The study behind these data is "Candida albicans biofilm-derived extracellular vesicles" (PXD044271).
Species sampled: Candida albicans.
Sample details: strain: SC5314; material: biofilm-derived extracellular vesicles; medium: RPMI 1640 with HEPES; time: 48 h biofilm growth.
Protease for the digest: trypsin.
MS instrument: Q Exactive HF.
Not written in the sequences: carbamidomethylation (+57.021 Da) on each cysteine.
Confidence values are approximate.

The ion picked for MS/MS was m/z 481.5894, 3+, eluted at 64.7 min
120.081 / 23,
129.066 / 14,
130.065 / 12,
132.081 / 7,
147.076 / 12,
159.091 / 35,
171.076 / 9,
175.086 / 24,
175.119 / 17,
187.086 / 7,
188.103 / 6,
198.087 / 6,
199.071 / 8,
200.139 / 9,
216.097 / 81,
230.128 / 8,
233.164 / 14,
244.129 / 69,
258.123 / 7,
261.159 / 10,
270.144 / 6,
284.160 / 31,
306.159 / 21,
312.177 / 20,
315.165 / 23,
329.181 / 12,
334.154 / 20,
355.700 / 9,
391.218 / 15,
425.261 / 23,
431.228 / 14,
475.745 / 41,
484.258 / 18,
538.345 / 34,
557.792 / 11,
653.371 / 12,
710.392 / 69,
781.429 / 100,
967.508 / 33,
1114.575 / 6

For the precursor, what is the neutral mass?
M = (m/z − 1.00728) × 3 = 1441.746 Da.

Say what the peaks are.
175.12 y(1) +R, 312.18 y(2) +H, 425.26 y(3) +L, 538.35 y(4) +L, 653.37 y(5) +D, 710.39 y(6) +G, 355.70 y(6)++, 781.43 y(7) +A, 391.22 y(7)++, 967.51 y(8) +W, 484.26 y(8)++, 1114.58 y(9) +F, 557.79 y(9)++, 216.10 b(2) +TN, 329.18 b(3) +I, 261.16 y(4)-NH3++, 475.75 y(8)-NH3++, 198.09 b(2)-H2O, 199.07 b(2)-NH3, 188.10 a(2), 129.07 AG internal, 230.13 WA-CO internal, 258.12 WA internal, 306.16 FW-CO internal, 334.15 FW internal, 120.08 Imm-F, 159.09 Imm-W

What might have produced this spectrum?
TNIFWAGDLLHR, 0.99